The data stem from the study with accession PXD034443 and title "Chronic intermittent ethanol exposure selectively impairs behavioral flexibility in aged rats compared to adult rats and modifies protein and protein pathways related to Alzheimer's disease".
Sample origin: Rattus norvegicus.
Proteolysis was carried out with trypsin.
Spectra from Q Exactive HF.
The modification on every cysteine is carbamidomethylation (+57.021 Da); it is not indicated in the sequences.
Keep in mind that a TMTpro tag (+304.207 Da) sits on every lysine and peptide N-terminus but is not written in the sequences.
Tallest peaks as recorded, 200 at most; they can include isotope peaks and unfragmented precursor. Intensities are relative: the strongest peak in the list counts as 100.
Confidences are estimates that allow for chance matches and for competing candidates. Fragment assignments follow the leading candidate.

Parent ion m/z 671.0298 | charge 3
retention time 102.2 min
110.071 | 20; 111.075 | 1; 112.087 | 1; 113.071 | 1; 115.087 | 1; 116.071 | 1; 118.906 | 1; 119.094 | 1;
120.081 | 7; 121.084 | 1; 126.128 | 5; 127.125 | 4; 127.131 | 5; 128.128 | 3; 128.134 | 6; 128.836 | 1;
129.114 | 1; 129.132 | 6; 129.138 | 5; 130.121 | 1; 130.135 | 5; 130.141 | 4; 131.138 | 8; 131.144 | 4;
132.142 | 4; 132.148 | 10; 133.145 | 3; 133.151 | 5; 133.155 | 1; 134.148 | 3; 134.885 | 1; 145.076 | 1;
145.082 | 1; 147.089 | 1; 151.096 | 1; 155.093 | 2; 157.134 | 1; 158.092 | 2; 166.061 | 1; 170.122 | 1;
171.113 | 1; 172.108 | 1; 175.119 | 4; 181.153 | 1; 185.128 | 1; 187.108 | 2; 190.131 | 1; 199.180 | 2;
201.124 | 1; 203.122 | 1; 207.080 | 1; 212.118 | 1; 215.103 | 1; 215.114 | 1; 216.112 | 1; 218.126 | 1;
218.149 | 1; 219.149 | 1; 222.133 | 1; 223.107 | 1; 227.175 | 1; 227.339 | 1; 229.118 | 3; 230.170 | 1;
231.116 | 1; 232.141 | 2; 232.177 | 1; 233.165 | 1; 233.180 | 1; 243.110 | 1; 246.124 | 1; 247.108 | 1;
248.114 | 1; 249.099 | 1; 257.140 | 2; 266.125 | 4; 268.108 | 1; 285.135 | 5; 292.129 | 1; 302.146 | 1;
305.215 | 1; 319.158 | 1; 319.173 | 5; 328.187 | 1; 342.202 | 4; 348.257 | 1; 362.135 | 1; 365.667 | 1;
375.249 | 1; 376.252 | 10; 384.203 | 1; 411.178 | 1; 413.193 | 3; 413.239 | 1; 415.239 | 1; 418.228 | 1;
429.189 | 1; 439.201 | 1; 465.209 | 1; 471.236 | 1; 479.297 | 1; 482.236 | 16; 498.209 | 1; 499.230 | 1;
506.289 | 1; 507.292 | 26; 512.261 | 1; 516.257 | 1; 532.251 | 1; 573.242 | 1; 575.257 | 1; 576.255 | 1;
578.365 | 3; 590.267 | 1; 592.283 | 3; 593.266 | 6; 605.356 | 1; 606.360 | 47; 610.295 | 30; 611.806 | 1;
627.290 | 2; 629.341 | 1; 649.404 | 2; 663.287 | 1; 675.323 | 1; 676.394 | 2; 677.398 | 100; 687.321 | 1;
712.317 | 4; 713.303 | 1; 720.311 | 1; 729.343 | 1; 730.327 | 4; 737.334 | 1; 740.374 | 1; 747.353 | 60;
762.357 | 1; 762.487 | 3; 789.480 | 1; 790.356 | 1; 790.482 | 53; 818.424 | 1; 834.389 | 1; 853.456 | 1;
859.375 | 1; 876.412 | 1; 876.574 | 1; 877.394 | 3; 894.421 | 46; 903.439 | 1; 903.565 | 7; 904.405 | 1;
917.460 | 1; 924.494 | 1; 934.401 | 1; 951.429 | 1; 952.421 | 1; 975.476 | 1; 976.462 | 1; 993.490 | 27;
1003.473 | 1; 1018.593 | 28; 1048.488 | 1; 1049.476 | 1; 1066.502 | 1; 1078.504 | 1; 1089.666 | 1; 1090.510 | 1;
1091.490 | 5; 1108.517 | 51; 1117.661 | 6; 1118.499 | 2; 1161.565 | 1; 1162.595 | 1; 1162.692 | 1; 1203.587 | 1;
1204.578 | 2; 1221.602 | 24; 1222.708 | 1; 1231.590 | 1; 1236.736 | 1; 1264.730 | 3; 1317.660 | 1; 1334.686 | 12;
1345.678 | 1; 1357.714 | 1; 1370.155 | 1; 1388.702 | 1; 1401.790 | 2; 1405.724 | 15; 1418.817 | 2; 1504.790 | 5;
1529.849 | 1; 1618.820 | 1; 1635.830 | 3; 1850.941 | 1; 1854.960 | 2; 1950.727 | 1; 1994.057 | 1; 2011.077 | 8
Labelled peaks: [(175.119, "y1 +R"), (232.141, "y2 +G"), (319.173, "y3 +S"), (482.236, "y4 +Y"), (610.295, "y5 +Q"), (747.353, "y6 +H"), (894.421, "y7 +F"), (993.490, "y8 +V"), (1108.517, "y9 +D"), (1221.602, "y10 +I"), (1334.686, "y11 +L"), (1405.724, "y12 +A"), (1504.790, "y13 +V"), (1635.830, "y14 +M"), (818.424, "y14^2+"), (376.252, "b1 +A"), (507.292, "b2 +M"), (606.360, "b3 +V"), (677.398, "b4 +A"), (790.482, "b5 +L"), (903.565, "b6 +I"), (1018.593, "b7 +D"), (1117.661, "b8 +V"), (1264.730, "b9 +F"), (1401.790, "b10 +H"), (1529.849, "b11 +Q"), (158.092, "y1-NH3"), (215.114, "y2-NH3"), (302.146, "y3-NH3"), (465.209, "y4-NH3"), (592.283, "y5-H2O"), (593.266, "y5-NH3"), (729.343, "y6-H2O"), (730.327, "y6-NH3"), (365.667, "y6-NH3^2+"), (876.412, "y7-H2O"), (877.394, "y7-NH3"), (439.201, "y7-NH3^2+"), (975.476, "y8-H2O"), (976.462, "y8-NH3"), (1090.510, "y9-H2O"), (1091.490, "y9-NH3"), (1203.587, "y10-H2O"), (1204.578, "y10-NH3"), (1317.660, "y11-NH3"), (1388.702, "y12-NH3"), (348.257, "a1"), (479.297, "a2"), (578.365, "a3"), (649.404, "a4"), (762.487, "a5"), (1089.666, "a8"), (1236.736, "a9"), (2011.077, "p"), (157.134, "int AL-CO"), (171.113, "int VA"), (185.128, "int AL"), (187.108, "int DV-CO"), (199.180, "int LI-CO"), (201.124, "int ID-CO"), (203.122, "int MV-CO"), (215.103, "int DV"), (227.175, "int LI"), (229.118, "int ID"), (231.116, "int MV"), (257.140, "int FH-CO"), (266.125, "int HQ"), (285.135, "int FH"), (292.129, "int QY"), (328.187, "int IDV"), (342.202, "int LID"), (384.203, "int VFH"), (413.193, "int FHQ"), (413.239, "int ALID"), (415.239, "int MVAL"), (429.189, "int HQY"), (499.230, "int DVFH"), (512.261, "int VFHQ"), (576.255, "int FHQY"), (110.071, "imm. H"), (112.087, "imm. R-NH3"), (120.081, "imm. F"), (129.114, "imm. R"), (305.215, "cleaved tag"), (126.128, "reporter"), (127.125, "reporter"), (127.131, "reporter"), (128.128, "reporter"), (128.134, "reporter"), (129.132, "reporter"), (129.138, "reporter"), (130.135, "reporter"), (130.141, "reporter"), (131.138, "reporter"), (131.144, "reporter"), (132.142, "reporter"), (132.148, "reporter"), (133.145, "reporter"), (133.151, "reporter"), (133.155, "reporter"), (134.148, "reporter"), (111.075, "imm. H isotope"), (121.084, "imm. F isotope")]
Putative peptide: AMVALIDVFHQYSGR
Certainty: confident, 99%
Modified residues: only the fixed ones | Chemical formula: C85[13C]7H144N22[15N]2O24S | Error: -0.3 ppm | Explained intensity: 93% | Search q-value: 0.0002 | Residues the ladder does not order: none